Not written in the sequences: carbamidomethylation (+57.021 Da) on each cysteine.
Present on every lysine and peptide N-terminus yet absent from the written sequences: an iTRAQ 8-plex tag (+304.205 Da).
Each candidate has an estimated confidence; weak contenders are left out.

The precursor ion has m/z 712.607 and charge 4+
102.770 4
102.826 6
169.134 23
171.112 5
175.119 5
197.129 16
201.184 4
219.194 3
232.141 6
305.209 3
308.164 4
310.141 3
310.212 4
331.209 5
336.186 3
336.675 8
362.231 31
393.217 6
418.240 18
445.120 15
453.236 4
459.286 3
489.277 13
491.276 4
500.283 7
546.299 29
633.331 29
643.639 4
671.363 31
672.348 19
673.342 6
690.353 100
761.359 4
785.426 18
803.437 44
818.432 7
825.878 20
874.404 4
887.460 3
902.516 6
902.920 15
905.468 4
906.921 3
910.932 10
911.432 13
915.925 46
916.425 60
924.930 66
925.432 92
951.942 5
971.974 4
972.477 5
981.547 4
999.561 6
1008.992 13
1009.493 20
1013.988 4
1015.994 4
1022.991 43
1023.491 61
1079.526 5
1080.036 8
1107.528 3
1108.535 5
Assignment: GPPDFSSDEEREPTPVLGSGASVGR - firm
Modifications: only the fixed ones; Calculated mass: 2846.3989 Da; Explained intensity: 87%; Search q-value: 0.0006; Observed mass: 2846.399 Da; Order taken from the database: P3-D4, S7-D8, E9-R11, P15-V16
What each peak is:
* 175.119 = y1+
* 232.141 = y2+
* 331.209 = y3+
* 418.240 = y4+
* 489.277 = y5+
* 546.299 = y6+
* 633.331 = y7+
* 690.353 = y8+
* 803.437 = y9+
* 999.561 = y11+
* 500.283 = y11++
* 971.974 = y19++
* 362.231 = b1+
* 459.286 = b2+
* 671.363 = b4+
* 818.432 = b5+
* 905.468 = b6+
* 1107.528 = b8+
* 761.359 = b11++
* 825.878 = b12++
* 874.404 = b13++
* 924.930 = b14++
* 1022.991 = b16++
* 1079.526 = b17++
* 308.164 = y7-H2O++
* 672.348 = y8-H2O+
* 336.675 = y8-H2O++
* 785.426 = y9-H2O+
* 393.217 = y9-H2O++
* 981.547 = y11-H2O+
* 491.276 = y11-H2O++
* 887.460 = b6-H2O+
* 915.925 = b14-H2O++
* 916.425 = b14-NH3++
* 1013.988 = b16-H2O++
* 169.134 = int. PV-CO
* 171.112 = int. LG
* 197.129 = int. PV
* 310.141 = int. PPD
* 310.212 = int. PVL
* 305.209 = tag ion
* 673.342 = y8-H2O+ isotope
* 925.432 = b14++ isotope
* 972.477 = y19++ isotope
* 1023.491 = b16++ isotope
* 1080.036 = b17++ isotope

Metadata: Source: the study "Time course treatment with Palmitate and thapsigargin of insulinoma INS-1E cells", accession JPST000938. organism=Rattus rattus. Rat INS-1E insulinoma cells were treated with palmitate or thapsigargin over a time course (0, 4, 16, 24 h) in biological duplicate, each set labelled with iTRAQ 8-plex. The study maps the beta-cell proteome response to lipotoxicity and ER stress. Recorded for this sample: material: INS-1E insulinoma cells; strain: INS-1E. Digestion protease: trypsin. Fragmentation: HCD; instrument: LTQ Orbitrap Velos.